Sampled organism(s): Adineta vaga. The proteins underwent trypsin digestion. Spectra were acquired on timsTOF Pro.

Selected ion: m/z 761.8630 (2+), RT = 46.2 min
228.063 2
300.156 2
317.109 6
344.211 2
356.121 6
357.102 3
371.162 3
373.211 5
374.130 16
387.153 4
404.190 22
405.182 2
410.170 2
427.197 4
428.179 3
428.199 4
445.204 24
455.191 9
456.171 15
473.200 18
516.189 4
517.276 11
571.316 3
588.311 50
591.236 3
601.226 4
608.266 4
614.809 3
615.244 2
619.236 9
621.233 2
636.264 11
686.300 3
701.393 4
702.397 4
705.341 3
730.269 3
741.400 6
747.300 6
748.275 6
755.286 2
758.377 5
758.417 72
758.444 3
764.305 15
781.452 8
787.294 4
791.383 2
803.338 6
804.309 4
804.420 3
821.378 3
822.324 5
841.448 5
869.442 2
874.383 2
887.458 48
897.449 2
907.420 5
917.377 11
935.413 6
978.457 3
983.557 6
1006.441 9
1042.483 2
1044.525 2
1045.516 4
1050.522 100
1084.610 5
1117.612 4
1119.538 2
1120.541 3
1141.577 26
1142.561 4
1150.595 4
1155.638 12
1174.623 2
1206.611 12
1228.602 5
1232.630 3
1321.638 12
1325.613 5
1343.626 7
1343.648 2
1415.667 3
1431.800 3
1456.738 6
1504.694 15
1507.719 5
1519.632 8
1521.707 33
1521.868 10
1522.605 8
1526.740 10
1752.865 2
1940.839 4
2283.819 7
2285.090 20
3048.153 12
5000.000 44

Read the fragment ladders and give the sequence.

Precursor record: m/z 761.8630 | charge 2+ | neutral mass 1521.711 Da.

y ions in order from the C-terminus, measured from water plus a proton (19.018):
y(n) 404.190: +385.172 = an unassigned stretch
y(n) 517.276: +113.086 = L/I
y(n) 588.311: +71.035 = A
y(n) 701.393: +113.082 = L/I
y(n) 758.417: +57.024 = G
y(n) 887.458: +129.041 = E
y(n) 1050.522: +163.064 = Y
y(n) 1206.611: +156.089 = perhaps R, or G + V (order unknown)
y(n) 1321.638: +115.027 = D
Last y ion to whole peptide (MH+): 201.08 = perhaps N + S (order unknown)

Reading from the N-terminal end, the b series starts at a proton (1.007):
b(n) 317.109: +316.102 = an unassigned stretch
b(n) 374.130: +57.021 = G
b(n) 473.200: +99.070 = V
b(n) 636.264: +163.064 = Y
b(n) 822.324: +186.060 = perhaps W, or A + D, or E + G (order unknown)
b(n) 935.413: +113.089 = L/I
b(n) 1006.441: +71.028 = A
b(n) 1119.538: +113.097 = L/I
Interval from the last b ion to the full peptide (MH+ less H2O): 385.17 = an unassigned stretch

Reading, N- to C-terminus: [201.08]DGVYEGLAL[385.172] (unresolved stretches are given as masses). Leu and Ile weigh the same, so both are written L.

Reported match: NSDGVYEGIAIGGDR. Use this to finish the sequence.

201.08: NS, 201.075 by calculation
385.172: GGDR, 385.171 by calculation
Calculated mass 1521.706 Da; observed 1521.711 Da.

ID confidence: near certain
Ions assigned: 300.156 internal EGI, 317.109 b3, 356.121 b4-H2O, 357.102 b4-NH3, 374.130 b4, 404.190 y4, 445.204 a5, 455.191 b5-H2O, 456.171 b5-NH3, 473.200 b5, 517.276 y5, 588.311 y6, 608.266 a6, 619.236 b6-NH3, 636.264 b6, 701.393 y7, 741.400 y8-NH3, 747.300 b7-H2O, 748.275 b7-NH3, 758.417 y8, 804.309 b8-H2O, 822.324 b8, 869.442 y9-H2O, 887.458 y9, 907.420 a9, 935.413 b9, 978.457 a10, 1006.441 b10, 1050.522 y10, 1119.538 b11, 1120.541 b11 13C, 1206.611 y12, 1321.638 y13